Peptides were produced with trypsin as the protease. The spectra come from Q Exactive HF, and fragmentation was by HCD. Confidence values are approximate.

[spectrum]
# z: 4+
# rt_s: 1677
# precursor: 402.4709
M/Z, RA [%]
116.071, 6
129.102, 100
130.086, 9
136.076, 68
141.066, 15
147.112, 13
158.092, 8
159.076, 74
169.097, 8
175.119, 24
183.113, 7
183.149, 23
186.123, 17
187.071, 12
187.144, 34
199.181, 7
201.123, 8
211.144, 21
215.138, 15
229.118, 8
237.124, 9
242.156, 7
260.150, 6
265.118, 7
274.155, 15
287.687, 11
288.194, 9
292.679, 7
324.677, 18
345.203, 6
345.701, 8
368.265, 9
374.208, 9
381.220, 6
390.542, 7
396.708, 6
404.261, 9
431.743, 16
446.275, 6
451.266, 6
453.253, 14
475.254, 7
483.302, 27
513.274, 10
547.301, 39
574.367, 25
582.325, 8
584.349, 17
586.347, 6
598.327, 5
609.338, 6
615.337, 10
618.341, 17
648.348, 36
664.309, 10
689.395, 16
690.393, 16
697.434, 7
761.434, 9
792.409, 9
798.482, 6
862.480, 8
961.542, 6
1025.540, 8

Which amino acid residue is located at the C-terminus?
R, that is, arginine.

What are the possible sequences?
DAGKPLYTITPM(+15.99)KR
ID confidence: near certain

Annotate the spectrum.
175.119: y1, 547.301: y4, 274.155: y4++, 648.348: y5, 324.677: y5++, 761.434: y6, 381.220: y6++, 862.480: y7, 431.743: y7++, 1025.540: y8, 513.274: y8++, 618.341: y10++, 187.071: b2, 582.325: b6, 158.092: y1-NH3, 483.302: y4-CH4SO, 242.156: y4-CH4SO++, 584.349: y5-CH4SO, 292.679: y5-CH4SO++, 697.434: y6-CH4SO, 798.482: y7-CH4SO, 961.542: y8-CH4SO, 586.347: y10-CH4SO++, 609.338: y10-H2O++, 159.076: a2, 374.208: internal PLY, 475.254: internal PLYT, 136.076: imm Y

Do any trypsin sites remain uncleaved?
It contains 1, located after K13.

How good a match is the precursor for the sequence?
By calculation the m/z is 402.4710, which means an error of -0.2 ppm.